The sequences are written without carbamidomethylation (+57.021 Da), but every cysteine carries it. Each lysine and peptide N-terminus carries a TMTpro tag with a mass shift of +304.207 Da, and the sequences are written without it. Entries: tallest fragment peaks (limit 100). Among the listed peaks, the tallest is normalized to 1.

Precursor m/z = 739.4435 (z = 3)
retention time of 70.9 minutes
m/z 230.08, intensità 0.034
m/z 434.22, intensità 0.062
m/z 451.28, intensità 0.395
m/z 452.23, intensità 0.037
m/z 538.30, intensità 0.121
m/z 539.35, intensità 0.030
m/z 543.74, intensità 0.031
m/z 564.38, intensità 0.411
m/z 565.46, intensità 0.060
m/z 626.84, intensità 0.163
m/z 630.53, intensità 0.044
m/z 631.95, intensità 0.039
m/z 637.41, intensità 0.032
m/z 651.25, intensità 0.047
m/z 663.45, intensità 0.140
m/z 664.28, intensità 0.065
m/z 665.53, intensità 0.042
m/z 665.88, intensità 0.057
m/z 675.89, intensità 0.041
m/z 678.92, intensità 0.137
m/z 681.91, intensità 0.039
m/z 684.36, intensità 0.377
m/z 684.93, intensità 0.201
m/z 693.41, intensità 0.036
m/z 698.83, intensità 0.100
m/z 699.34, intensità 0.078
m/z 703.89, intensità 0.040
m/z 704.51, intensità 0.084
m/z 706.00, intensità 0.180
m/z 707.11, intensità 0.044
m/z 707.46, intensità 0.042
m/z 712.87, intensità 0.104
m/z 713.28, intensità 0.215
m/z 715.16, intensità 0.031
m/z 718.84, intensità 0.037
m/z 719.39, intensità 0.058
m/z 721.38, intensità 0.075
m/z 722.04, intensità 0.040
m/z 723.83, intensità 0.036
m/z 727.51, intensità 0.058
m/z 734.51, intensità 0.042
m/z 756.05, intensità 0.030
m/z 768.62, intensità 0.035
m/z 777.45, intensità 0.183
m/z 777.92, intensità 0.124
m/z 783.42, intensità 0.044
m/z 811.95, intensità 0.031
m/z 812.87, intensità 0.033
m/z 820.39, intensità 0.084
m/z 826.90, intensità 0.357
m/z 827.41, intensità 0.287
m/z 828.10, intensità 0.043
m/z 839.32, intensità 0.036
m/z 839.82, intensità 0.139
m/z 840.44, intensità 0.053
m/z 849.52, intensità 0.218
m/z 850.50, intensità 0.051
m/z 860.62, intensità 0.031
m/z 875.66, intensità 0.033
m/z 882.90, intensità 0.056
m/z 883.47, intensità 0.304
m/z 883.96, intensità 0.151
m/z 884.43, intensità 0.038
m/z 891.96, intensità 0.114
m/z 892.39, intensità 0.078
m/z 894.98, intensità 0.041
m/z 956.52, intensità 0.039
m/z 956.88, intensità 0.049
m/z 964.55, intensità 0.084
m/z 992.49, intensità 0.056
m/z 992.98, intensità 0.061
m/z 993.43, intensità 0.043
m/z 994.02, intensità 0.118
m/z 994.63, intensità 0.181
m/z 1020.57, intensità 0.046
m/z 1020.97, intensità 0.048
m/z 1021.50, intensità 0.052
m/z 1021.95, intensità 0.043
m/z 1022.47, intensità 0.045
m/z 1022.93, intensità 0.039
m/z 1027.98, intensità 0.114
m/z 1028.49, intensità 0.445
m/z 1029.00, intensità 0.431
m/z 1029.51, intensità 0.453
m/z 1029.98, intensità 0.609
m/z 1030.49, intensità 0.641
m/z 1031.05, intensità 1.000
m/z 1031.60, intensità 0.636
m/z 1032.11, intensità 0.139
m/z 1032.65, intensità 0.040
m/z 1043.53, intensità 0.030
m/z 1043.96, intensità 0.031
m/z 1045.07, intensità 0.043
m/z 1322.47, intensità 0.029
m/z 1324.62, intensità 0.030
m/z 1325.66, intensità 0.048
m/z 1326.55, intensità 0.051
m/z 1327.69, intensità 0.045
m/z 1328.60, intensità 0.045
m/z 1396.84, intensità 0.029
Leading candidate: ECLIKDDAVLK, 99%
Modifications: only the fixed ones; Chemical formula: C80[13C]21H173N17[15N]6O28S; Theoretical neutral mass: 2215.3068 Da; Explained intensity: 27%; Observed mass: 2215.309 Da
Fragment annotation: b1 (434.22), y1 (451.28), y1 13C (452.23), y2 (564.38), y2 13C (565.46), b5^2+ (626.84), y3 (663.45), y3 13C (664.28), b6^2+ (684.36), y7^2+ (698.83), b3 (707.46), y4 (734.51), b8^2+ (777.45), b4 (820.39), b9^2+ (826.90), y5 (849.52), y5 13C (850.50), b10^2+ (883.47), y10^2+ (891.96), y6 (964.55), y7 (1396.84)

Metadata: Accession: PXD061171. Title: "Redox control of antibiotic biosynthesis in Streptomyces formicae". The sample analysed here came from Streptomyces formicae. Sample details: material: whole-cell biomass; medium: SFM agar; time: 5 days growth. The protein sample was treated with trypsin for digestion. Fragment spectra were generated by CID and measured on Orbitrap Eclipse. Fragments were measured at unit resolution, so match them within 0.5 m/z.